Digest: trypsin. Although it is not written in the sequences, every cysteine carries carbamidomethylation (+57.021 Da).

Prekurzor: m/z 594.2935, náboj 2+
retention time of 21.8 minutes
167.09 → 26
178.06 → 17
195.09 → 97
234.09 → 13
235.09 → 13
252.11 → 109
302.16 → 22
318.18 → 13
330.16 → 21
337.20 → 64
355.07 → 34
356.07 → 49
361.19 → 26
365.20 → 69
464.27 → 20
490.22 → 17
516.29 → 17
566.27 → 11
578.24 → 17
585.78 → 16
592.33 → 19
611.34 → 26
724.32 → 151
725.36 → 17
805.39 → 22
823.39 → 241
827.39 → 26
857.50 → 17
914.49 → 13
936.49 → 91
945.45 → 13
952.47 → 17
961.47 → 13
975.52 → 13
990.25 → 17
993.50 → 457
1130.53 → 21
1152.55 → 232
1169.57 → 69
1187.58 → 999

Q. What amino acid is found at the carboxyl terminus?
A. The residue is arginine (R).

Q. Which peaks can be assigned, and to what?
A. 361.19 = y3 +GER, 490.22 = y4 +E, 724.32 = y6 +FS, 823.39 = y7 +V, 936.49 = y8 +I, 993.50 = y9 +G, 195.09 = b2 +GH, 252.11 = b3 +G, 365.20 = b4 +I, 464.27 = b5 +V, 611.34 = b6 +F, 827.39 = b8 +SE, 805.39 = y7-H2O, 234.09 = b3-H2O, 167.09 = a2, 337.20 = a4, 585.78 = p-NH3++, 1187.58 = p

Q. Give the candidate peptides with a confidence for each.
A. GHGIVFSEGER [99%]

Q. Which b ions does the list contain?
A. b2, b3, b4, b5, b6 and b8.